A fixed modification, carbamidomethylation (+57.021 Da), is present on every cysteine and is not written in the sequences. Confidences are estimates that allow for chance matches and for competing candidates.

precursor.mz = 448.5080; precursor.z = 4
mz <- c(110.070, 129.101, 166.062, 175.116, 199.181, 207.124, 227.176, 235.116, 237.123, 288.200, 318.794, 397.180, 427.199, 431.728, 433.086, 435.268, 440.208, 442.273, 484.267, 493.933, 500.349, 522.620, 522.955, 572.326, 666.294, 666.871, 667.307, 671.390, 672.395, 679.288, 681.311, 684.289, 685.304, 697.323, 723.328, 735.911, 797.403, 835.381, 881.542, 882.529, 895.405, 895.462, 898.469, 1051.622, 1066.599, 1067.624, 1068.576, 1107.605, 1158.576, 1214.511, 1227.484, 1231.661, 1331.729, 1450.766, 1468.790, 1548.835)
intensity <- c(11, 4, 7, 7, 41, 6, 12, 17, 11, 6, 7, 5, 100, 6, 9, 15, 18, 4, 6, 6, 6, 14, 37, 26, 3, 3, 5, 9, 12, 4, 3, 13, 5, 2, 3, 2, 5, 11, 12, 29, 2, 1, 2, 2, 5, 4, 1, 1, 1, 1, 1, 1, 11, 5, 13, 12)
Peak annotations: {"175.12": "y1 +R", "288.20": "y2 +L", "435.27": "y3 +F", "572.33": "y4 +H", "671.39": "y5 +V", "881.54": "y7 +PL", "1066.60": "y9 +GQ", "227.18": "b2 +LL", "1450.77": "y12-NH3", "199.18": "a2", "110.07": "imm H"}
Ranking:
#1 LLPHTYGQPLVHFLR: confident, 99%
Elemental formula: C86H131N23O19
Calculated monoisotopic mass: 1789.9992 Da
Error: +2.1 ppm
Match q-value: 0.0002
Protein's organism: Actinidia chinensis
Observed mass: 1790.003 Da
Residues the ladder does not order: P3-Y6, G7-Q8, P9-L10

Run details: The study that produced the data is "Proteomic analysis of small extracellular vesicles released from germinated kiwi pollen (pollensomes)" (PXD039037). Sample origin: Actinidia chinensis. Sample details: material: extracellular vesicles from pollen; treatment: germinated pollen; medium: germination medium (10% sucrose, boric acid, calcium nitrate). Protease for the digest: trypsin. Which instrument? TripleTOF 6600.